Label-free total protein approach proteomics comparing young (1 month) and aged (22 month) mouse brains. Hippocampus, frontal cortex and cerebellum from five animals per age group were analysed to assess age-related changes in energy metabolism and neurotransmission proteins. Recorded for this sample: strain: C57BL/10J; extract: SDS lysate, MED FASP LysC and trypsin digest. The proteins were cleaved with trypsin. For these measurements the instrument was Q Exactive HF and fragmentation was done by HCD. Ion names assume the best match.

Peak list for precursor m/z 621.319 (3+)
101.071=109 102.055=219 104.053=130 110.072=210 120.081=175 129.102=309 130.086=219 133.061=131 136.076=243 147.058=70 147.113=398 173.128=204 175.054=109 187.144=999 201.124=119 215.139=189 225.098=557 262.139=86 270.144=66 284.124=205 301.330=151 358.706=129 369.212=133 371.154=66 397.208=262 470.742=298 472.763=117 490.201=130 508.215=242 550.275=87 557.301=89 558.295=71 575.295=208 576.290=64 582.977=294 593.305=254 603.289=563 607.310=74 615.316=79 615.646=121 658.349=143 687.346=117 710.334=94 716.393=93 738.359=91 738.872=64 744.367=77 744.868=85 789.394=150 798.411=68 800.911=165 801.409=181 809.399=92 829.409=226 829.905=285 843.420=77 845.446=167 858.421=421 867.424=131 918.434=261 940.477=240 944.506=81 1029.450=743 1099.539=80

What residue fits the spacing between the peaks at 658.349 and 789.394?
The match is methionine (M): gap 131.045, residue mass 131.040.

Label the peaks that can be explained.
mz,ion
147.113,y1 +K
262.139,y2 +D
716.393,y6
358.706,y6++
845.446,y7 +E
944.506,y8 +V
472.763,y8++
582.977,y15+++
557.301,b5
658.349,b6 +T
789.394,b7 +M
918.434,b8 +E
687.346,b12++
744.367,b13++ +N
800.911,b14++ +L
858.421,b15++ +D
129.102,y1-H2O
130.086,y1-NH3
615.316,precursor-H2O+++
615.646,precursor-NH3+++
102.055,immonium E
104.053,immonium M
744.868,b13++ isotope
801.409,b14++ isotope

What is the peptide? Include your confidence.
#1 DSRVVTMEVEARNLDK (prob. 0.99)